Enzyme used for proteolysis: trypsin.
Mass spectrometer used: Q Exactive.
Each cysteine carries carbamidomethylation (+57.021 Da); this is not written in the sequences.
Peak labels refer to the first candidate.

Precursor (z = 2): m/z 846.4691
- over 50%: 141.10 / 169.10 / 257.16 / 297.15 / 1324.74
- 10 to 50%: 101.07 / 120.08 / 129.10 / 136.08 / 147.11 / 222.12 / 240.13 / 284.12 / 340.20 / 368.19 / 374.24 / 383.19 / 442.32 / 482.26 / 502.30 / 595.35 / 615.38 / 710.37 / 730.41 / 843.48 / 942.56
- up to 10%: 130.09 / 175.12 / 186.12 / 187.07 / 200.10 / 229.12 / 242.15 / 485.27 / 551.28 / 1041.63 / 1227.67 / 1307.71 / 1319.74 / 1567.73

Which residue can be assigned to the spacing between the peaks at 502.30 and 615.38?
The gap is 113.08, which matches leucine or isoleucine (L/I), residue mass 113.08.

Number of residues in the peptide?
Residues: 16.

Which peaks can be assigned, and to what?
m/z 1324.74: y12
m/z 169.10: b2
m/z 297.15: internal PAQ
m/z 141.10: a2
m/z 240.13: b3
m/z 101.07: immonium Q
m/z 368.19: b4
m/z 284.12: internal PGE
m/z 222.12: b3-H2O
m/z 383.19: internal PGEV
m/z 730.41: y6
m/z 843.48: y7
m/z 615.38: y5
m/z 129.10: y1-H2O
m/z 374.24: y3
m/z 502.30: y4
m/z 340.20: a4
m/z 147.11: y1
m/z 942.56: y8
m/z 595.35: internal PGEVVL
m/z 482.26: internal PGEVV
m/z 1041.63: y9
m/z 485.27: y4-NH3
m/z 130.09: y1-NH3
m/z 1307.71: y12-NH3
m/z 200.10: internal AQ
m/z 187.07: internal GE
m/z 242.15: internal IQ
m/z 229.12: internal EV

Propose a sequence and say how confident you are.
APAQPGEVVLDIQNLK, probability 0.99